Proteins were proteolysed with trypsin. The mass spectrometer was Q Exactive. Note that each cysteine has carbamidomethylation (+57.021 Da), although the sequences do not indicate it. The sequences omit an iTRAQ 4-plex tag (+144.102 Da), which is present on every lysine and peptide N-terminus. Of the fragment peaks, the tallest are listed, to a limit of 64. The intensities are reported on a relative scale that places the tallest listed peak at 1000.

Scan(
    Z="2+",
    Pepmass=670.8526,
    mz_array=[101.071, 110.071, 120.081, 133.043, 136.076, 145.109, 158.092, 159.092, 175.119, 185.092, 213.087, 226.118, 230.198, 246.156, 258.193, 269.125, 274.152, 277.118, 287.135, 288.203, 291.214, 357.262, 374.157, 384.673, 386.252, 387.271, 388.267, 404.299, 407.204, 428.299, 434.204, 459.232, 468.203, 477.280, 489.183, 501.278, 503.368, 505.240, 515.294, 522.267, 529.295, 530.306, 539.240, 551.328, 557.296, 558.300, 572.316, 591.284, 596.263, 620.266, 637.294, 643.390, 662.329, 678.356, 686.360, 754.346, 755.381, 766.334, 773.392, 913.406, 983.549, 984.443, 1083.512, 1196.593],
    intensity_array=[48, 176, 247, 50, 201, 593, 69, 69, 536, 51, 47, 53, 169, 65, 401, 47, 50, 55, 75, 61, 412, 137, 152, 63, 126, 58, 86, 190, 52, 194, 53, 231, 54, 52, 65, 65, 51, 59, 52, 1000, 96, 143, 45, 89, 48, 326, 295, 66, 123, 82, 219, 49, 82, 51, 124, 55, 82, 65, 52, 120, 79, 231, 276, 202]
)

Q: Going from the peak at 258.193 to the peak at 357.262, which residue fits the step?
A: Subtraction gives 99.069, which matches the residue mass of valine (V) (99.068).

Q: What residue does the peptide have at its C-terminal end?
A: Residue: arginine (R).

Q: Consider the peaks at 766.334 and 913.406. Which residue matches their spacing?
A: They sit 147.072 apart, and that matches phenylalanine (F) (residue mass 147.068).

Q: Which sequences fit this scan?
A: IVAFEN[+0.9840]AFER, probability 0.99

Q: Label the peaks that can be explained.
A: 522.27 y(4) | 145.11 intact tag | 175.12 y(1) | 258.19 b(1) | 1083.51 y(9) | 120.08 immonium F | 984.44 y(8) | 637.29 y(5) | 428.30 b(3) | 230.20 a(1) | 357.26 b(2) | 913.41 y(7) | 620.27 y(5)-NH3 | 287.14 y(2)-NH3 | 158.09 y(1)-NH3 | 766.33 y(6) | 505.24 y(4)-NH3 | 277.12 int(FE) | 434.20 y(3)-NH3

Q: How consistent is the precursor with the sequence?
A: The mass error is +0.9 ppm, as the calculated m/z is 670.8520.

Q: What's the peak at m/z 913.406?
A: What appears at m/z 913.406 is y(7), namely the last 7 residues (FENAFER), charge 1+.

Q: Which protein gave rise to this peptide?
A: General vesicular transport factor p115 (Uso1, Q9Z1Z0), residues 203 to 212.

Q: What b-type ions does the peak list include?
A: b1, b2 and b3.